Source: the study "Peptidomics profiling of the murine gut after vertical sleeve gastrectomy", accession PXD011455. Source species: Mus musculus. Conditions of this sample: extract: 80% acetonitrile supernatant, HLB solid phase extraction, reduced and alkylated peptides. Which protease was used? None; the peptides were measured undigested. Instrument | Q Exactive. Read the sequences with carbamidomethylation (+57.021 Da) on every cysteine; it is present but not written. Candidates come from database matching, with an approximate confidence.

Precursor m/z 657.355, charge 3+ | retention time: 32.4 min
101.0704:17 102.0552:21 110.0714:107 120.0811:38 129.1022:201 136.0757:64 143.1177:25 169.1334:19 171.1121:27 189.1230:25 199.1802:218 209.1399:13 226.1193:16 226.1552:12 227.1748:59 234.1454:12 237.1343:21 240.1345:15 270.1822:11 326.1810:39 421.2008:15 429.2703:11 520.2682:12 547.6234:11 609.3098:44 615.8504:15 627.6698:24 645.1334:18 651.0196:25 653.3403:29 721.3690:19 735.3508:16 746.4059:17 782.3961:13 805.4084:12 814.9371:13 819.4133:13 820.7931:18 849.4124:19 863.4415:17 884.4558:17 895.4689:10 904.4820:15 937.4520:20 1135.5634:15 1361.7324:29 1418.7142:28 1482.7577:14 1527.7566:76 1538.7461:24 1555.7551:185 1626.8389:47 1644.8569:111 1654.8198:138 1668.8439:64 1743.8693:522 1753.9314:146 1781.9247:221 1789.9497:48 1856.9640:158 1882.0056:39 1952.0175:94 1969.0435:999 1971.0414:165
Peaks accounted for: y2 = 189.1230; y3 = 326.1810; y5 = 609.3098; y12 = 1482.7577; y15 = 1743.8693; y16 = 1856.9640; b2 = 227.1748; b12 = 1361.7324; b14 = 1644.8569; b15 = 1781.9247; y2-H2O = 171.1121; y14-H2O = 1668.8439; y15-H2O++ = 863.4415; b14-H2O = 1626.8389; a2 = 199.1802; a15 = 1753.9314; int. PWHV = 520.2682; imm Q = 101.0704; imm H = 110.0714; imm F = 120.0811
Proposed peptides:
* IIGGFKCKKNSQPWHVA, 90%
Molecular formula: C90H140N26O22S | Cleavages seen: 6 of 16 | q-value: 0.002 | Neutral mass: 1969.043 Da